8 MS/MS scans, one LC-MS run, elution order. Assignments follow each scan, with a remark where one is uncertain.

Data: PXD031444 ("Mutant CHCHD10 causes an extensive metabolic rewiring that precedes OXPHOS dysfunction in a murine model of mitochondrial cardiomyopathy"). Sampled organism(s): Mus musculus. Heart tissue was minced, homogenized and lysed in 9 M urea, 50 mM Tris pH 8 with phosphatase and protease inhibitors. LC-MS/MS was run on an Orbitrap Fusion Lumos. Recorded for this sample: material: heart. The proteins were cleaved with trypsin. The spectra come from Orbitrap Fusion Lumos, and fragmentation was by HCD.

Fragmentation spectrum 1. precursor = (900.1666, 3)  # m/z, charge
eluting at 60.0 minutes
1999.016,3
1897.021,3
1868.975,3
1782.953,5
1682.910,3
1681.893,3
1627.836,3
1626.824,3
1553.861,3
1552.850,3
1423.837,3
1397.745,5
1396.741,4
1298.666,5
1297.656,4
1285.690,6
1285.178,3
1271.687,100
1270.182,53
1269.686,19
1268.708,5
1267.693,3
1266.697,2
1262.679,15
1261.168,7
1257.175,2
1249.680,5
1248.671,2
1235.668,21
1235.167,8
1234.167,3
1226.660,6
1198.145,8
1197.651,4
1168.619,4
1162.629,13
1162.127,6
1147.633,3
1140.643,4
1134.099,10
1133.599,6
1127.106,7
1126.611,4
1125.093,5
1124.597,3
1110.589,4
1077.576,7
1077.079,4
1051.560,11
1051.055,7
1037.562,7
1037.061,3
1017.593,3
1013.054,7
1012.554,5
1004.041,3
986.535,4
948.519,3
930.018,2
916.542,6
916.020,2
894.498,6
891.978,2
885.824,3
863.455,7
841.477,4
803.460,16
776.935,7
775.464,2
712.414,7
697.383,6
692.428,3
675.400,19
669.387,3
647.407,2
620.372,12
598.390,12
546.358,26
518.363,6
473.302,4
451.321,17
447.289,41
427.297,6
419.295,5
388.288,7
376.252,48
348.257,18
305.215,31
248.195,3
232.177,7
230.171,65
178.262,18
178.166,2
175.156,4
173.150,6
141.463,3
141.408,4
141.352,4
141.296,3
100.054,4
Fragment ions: 451.321 y1 +K[TMTpro], 598.390 y2 +F, 863.455 y4 +NE[Cation:Na], 712.414 y6++ +QK[TMTpro], 1552.850 y7 +E, 776.935 y7++, 1681.893 y8 +E, 1782.953 y9 +T, 891.978 y9++, 948.519 y10++ +L, 1012.554 y11++ +Q, 1077.079 y12++ +E, 1126.611 y13++ +V, 1162.127 y14++ +A, 376.252 b1 +[TMTpro]-A, 447.289 b2 +A, 546.358 b3 +V, 675.400 b4 +E, 803.460 b5 +Q, 916.542 b6 +L, 1017.593 b7 +T, 1051.055 b13++, 1124.597 b14++ +F, 1004.041 y11-NH3++, 348.257 a1, 419.295 a2, 518.363 a3, 647.407 a4, 775.464 a5, 894.498 prec-NH3+++, 305.215 whole tag, 1013.054 y11++ iso1, 1051.560 b13++ iso1, 1077.576 y12++ iso1, 1125.093 b14++ iso1, 1127.106 y13++ iso1, 1162.629 y14++ iso1, 1553.861 y7 iso1, 1682.910 y8 iso1
Leading candidate: [TMTpro]-AAVEQLTEEQK[TMTpro]NEFK[TMTpro], carrying a sodium ion in place of a proton (+21.982 Da) at an undetermined site 0.90
Organism: Mus musculus

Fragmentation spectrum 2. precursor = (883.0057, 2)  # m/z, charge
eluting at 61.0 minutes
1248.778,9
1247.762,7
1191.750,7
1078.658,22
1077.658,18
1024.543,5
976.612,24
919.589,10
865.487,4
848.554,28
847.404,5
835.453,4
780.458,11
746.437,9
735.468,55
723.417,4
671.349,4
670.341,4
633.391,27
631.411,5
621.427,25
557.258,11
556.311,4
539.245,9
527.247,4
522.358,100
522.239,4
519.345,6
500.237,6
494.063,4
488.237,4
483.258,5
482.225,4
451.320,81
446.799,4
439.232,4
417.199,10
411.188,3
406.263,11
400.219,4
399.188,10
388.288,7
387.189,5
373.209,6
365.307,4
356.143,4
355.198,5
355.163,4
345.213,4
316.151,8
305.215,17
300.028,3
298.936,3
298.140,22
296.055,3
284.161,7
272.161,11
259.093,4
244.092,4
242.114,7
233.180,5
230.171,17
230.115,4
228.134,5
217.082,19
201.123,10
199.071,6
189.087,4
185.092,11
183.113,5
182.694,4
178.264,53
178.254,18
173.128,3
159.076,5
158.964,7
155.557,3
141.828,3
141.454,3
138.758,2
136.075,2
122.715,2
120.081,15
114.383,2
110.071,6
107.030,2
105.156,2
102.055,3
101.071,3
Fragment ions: 451.320 y1 +K[TMTpro], 522.358 y2 +A, 621.427 y3 +V, 735.468 y4 +N, 848.554 y5 +L, 919.589 y6 +A, 976.612 y7 +G, 1077.658 y8 +T, 1247.762 y10 +GL, 217.082 b2 +DT, 316.151 b3 +V, 417.199 b4 +T, 199.071 b2-H2O, 298.140 b3-H2O, 399.188 b4-H2O, 500.237 b5-H2O, 557.258 b6-H2O, 670.341 b7-H2O, 189.087 a2, 159.076 int TG, 173.128 int TV-CO, 183.113 int TV-H2O, 201.123 int TV, 228.134 int LN, 230.115 int TGA, 272.161 int TGL, 373.209 int TTGL, 305.215 whole tag, 1078.658 y8 iso1
Leading candidate: DTVTTGLTGALNVAK[TMTpro] 0.50 or DTVTTGLTGAINVAK[TMTpro] 0.50

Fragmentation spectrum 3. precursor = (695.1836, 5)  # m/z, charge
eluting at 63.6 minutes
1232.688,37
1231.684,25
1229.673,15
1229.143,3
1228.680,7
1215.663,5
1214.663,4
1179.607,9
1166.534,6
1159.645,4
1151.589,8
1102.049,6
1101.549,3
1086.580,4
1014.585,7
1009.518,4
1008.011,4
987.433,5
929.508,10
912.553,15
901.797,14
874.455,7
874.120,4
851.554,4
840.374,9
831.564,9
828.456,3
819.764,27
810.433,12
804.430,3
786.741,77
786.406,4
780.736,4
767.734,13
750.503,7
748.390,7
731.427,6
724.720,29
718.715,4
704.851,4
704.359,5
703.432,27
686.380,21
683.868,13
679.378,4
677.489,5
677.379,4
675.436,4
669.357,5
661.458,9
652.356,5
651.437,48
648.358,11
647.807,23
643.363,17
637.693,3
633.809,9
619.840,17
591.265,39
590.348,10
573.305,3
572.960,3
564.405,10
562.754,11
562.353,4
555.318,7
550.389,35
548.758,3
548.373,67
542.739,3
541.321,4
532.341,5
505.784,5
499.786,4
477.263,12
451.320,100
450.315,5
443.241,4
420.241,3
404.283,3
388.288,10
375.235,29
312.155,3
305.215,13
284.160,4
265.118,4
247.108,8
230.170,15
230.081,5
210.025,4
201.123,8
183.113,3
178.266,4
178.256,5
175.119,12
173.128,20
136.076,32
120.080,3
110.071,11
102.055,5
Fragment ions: 451.320 y1 +K[TMTpro], 550.389 y2 +V, 651.437 y3 +T, 750.503 y4 +V, 851.554 y5 +T, 420.241 b1 +[TMTpro]-D, 505.784 b6++, 555.318 b7++ +V, 619.840 b8++ +E, 683.868 b10++ +GA, 748.390 b11++ +E, 643.363 b12+++ +K[TMTpro], 686.380 b13+++ +E, 1086.580 b14++ +D, 724.720 b14+++, 767.734 b15+++ +E, 1179.607 b16++ +G, 786.741 b16+++, 1229.143 b17++ +V, 819.764 b17+++, 874.120 b18+++ +Y, 173.128 int TV-CO, 183.113 int TV-H2O, 201.123 int TV, 247.108 int YT-H2O, 265.118 int YT, 562.353 int EK[TMTpro], 677.379 int K[TMTpro]ED, 102.055 imm(E), 120.080 imm(F), 136.076 imm(Y), 305.215 whole tag, 874.455 b18+++ iso1
Leading candidate: [TMTpro]-DRSVFTVEGAEK[TMTpro]EDEGVYTVTVK[TMTpro] with an M+1 precursor 0.99
Modifications: a TMTpro tag on the N-terminus, a TMTpro tag on K12 and a TMTpro tag on K23
Calculated mass: 3469.8762 Da
Organism: Mus musculus
Order not shown by the fragments: R2-T6, G9-A10

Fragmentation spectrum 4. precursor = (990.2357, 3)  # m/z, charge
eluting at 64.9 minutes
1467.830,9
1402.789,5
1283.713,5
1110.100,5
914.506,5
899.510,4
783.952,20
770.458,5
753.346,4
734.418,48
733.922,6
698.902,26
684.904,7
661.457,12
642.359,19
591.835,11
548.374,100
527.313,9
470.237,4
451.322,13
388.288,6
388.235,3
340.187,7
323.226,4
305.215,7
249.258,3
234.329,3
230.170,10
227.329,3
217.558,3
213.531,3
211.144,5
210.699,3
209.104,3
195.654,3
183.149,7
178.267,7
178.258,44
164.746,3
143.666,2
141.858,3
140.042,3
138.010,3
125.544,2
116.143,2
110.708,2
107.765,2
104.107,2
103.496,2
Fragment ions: 451.322 y1 +K[TMTpro], 548.374 y2 +P, 661.457 y3 +L, 527.313 b5++, 591.835 b6++ +E, 1283.713 b7 +T, 642.359 b7++, 698.902 b8++ +I, 1467.830 b9 +A, 734.418 b9++, 783.952 b10++ +V, 183.149 int PL-CO, 211.144 int PL, 340.187 int PLE, 305.215 whole tag
Leading candidate: [TMTpro]-GSGK[TMTpro]DETIAVPLEENSALPK[TMTpro] with an M+1 precursor 0.85
Modifications: a TMTpro tag on the N-terminus, a TMTpro tag on K4 and a TMTpro tag on K20
Calculated mass: 2966.6746 Da
Organism: Mus musculus
Order not shown by the fragments: G1-D5, P11-A17

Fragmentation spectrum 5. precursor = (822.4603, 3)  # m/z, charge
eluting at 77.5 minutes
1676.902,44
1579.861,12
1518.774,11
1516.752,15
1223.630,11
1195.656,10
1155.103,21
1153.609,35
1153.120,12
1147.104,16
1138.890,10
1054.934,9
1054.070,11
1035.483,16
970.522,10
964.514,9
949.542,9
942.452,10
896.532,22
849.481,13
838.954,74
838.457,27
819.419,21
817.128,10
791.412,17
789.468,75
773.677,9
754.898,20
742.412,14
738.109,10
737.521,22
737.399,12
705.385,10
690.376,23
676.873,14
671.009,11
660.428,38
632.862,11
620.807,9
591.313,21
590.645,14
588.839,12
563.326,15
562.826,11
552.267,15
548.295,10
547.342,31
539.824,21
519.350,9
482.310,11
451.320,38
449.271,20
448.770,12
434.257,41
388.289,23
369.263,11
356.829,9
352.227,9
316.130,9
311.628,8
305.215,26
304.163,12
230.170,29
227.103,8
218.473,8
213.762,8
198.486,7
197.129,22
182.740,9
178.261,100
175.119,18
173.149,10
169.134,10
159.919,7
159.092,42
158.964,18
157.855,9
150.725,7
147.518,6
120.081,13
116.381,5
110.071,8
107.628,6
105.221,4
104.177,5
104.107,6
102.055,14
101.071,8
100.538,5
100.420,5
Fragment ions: 451.320 y1 +K[TMTpro], 896.532 y5, 448.770 y5++, 562.826 y7++ +LD, 838.457 y12++, 434.257 b1 +[TMTpro]-E, 547.342 b2 +I, 660.428 b3 +L, 789.468 b4 +E, 519.350 a2, 552.267 int PPEID, 102.055 imm(E), 305.215 whole tag, 449.271 y5++ iso1, 563.326 y7++ iso1, 838.954 y12++ iso1
Leading candidate: [TMTpro]-EILEPPEIDLDASMRK[TMTpro] with an M+1 precursor 0.99
Modifications: a TMTpro tag on the N-terminus and a TMTpro tag on K16
Calculated mass: 2463.3540 Da
Organism: Mus musculus
Order not shown by the fragments: P5-D9, L10-D11, A12-R15

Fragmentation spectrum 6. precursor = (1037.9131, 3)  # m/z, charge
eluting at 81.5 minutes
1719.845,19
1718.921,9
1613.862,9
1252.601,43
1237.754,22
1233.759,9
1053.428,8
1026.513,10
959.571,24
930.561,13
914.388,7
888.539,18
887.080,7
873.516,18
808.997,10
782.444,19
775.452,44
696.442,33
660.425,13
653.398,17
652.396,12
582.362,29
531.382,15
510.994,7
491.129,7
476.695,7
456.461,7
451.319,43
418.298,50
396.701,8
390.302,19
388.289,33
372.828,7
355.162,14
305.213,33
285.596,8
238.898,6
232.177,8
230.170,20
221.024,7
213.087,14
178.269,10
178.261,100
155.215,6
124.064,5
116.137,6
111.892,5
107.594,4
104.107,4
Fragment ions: 451.319 y1 +K[TMTpro], 582.362 y2 +M, 653.398 y3 +A, 782.444 y4 +E, 1026.513 y6 +ED, 1252.601 y8 +PE, 1719.845 y13, 418.298 b1 +[TMTpro]-L, 531.382 b2 +I, 660.425 b3 +E, 775.452 b4 +D, 888.539 b5 +L, 959.571 b6 +A, 696.442 b7++ +K[TMTpro], 808.997 b10++ +PGA, 873.516 b11++ +E, 390.302 a1, 355.162 int PGAE, 305.213 whole tag
Leading candidate: [TMTpro]-LIEDLAK[TMTpro]PGAELPEEDEAMK[TMTpro] with an M+1 precursor 0.99
Modifications: a TMTpro tag on the N-terminus, a TMTpro tag on K7 and a TMTpro tag on K20
Calculated mass: 3109.7039 Da
Organism: Mus musculus
Order not shown by the fragments: P8-A10, P13-E14, E15-D16

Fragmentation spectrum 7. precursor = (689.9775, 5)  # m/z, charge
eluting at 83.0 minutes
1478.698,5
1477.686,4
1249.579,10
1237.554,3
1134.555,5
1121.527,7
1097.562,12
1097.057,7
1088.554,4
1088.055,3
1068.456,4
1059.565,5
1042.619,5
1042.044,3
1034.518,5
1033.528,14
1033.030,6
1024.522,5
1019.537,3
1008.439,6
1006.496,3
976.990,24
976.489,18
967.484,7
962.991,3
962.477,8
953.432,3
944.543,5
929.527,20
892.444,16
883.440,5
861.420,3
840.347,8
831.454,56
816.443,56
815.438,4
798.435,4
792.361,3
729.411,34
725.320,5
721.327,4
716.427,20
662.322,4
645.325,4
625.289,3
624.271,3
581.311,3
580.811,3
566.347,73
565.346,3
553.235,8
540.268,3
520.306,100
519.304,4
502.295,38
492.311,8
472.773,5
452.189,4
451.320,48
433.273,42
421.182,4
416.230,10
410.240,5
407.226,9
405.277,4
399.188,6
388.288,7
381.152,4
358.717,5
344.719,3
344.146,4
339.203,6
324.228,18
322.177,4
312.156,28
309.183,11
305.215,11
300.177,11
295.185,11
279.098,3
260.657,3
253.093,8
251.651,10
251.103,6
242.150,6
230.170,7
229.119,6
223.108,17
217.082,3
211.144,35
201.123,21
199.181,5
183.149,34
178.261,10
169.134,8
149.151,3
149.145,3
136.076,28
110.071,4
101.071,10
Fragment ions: 451.320 y1 +K[TMTpro], 566.347 y2 +D, 729.411 y3 +Y, 816.443 y4 +S, 929.527 y5 +I, 1042.619 y6 +L, 433.273 b1 +[TMTpro]-Q, 520.306 b2 +S, 716.427 b4 +PV, 831.454 b5 +D, 944.543 b6 +I, 1059.565 b7 +D, 892.444 b14++, 976.489 b16++ +PA, 1033.030 b17++ +L, 1097.057 b18++ +Q, 798.435 y4-H2O, 502.295 b2-H2O, 883.440 b14-H2O++, 967.484 b16-H2O++, 1024.522 b17-NH3++, 1088.055 b18-H2O++, 1088.554 b18-NH3++, 405.277 a1, 492.311 a2, 183.149 int PL-CO, 201.123 int IS, 211.144 int PL, 217.082 int DT, 223.108 int SY-CO, 229.119 int DI, 242.150 int LQ, 251.103 int SY, 253.093 int HD, 279.098 int YD, 312.156 int PVD, 324.228 int PLL, 339.203 int LQP, 344.146 int DID, 381.152 int QHD, 399.188 int SPVD, 410.240 int PALQ, 421.182 int HDPA, 452.189 int AQHD, 540.268 int PVDID, 101.071 imm(Q), 110.071 imm(H), 136.076 imm(Y), 305.215 whole tag, 976.990 b16++ iso1, 1033.528 b17++ iso1, 1097.562 b18++ iso1
Leading candidate: [TMTpro]-QSPVDIDTATAQHDPALQPLLISYDK[TMTpro] with an M+1 precursor 0.98
Modifications: a TMTpro tag on the N-terminus and a TMTpro tag on K26
Calculated mass: 3443.8433 Da
Order not shown by the fragments: P3-V4, T8-D14, P15-A16, P19-L20

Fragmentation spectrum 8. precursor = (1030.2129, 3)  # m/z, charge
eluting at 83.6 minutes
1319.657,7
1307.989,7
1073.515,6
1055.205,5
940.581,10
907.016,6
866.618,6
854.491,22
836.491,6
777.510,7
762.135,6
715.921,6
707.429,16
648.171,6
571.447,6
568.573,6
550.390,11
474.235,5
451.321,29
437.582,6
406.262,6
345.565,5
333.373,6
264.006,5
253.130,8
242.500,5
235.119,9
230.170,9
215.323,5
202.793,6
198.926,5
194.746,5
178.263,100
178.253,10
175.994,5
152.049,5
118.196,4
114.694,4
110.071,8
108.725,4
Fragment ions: 451.321 y1 +K[TMTpro], 550.390 y2 +V, 777.510 y4 +NL, 940.581 y5 +Y, 406.262 b1 +[TMTpro]-T, 707.429 b4 +LTS, 854.491 b5 +F, 836.491 b5-H2O, 110.071 imm(H)
Leading candidate: [TMTpro]-TLTSFPESSAEQALDHEYNLVK[TMTpro] with an M+1 precursor 0.90
Modifications: a TMTpro tag on the N-terminus and a TMTpro tag on K22
Calculated mass: 3086.6057 Da
Organism: Mus musculus
Order not shown by the fragments: L2-S4, P6-E17, N19-L20